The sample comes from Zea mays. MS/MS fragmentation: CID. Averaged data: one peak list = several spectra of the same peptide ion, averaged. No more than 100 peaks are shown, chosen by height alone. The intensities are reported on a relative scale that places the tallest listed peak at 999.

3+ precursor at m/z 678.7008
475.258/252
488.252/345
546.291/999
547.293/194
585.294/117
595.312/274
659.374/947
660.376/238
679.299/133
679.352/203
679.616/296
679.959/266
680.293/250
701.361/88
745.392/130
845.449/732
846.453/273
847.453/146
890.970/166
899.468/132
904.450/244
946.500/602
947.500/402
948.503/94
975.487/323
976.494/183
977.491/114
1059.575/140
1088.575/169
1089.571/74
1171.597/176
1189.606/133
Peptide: VHPAVASGGQALTWLATAGAR 90%
Modifications: none | Elemental formula: C90H144N28O26 | Matched intensity: 84% | Order taken from the database: V1-H2, P3-Q10, T17-R21
Identified fragments:
475.258	y5
488.252	b11^2+
546.291	y6
547.293	y6 isotope
595.312	b13^2+
659.374	y7
660.376	y7 isotope
701.361	b8-18
845.449	y8
846.453	y8 isotope
847.453	y8 2nd isotope
890.970	y19-17^2+
899.468	y19^2+
904.450	b10
946.500	y9
947.500	a11
948.503	a11 isotope
975.487	b11
976.494	b11 isotope
977.491	b11 2nd isotope
1059.575	y10
1088.575	b12
1089.571	b12 isotope
1171.597	b13-18
1189.606	b13